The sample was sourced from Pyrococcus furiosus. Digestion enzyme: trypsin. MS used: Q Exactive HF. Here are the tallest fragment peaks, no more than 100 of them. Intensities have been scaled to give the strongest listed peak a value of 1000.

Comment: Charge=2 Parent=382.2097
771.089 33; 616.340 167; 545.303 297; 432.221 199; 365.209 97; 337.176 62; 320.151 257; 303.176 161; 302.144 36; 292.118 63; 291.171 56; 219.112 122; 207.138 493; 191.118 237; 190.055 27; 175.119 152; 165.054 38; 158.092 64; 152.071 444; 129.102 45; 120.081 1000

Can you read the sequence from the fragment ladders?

Precursor (2+) at m/z 382.2097: neutral mass 762.405 Da.

Beginning at water plus a proton (19.018), read the y ions from the C-terminus:
y1 175.119: +156.101 = R
y? 303.176: +128.057 = tentatively Q, or A + G, order unknown
y? 432.221: +129.045 = E
y? 545.303: +113.082 = L/I
y? 616.340: +71.037 = A
From the last y ion to the whole peptide (MH+): 147.07 = F

That gives FALE<gap 128.057>R; these steps do not settle the rest. Leu and Ile weigh the same, so both are written L.

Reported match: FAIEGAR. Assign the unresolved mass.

128.057: GA, 128.059 by calculation
Whole peptide: calculated 762.402 Da, measured 762.405.

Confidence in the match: confident
Interpreted peaks: y1 175.119 | y3 303.176 | y4 432.221 | y5 545.303 | y6 616.340 | b2 219.112 | y1-NH3 158.092 | a2 191.118 | immonium F 120.081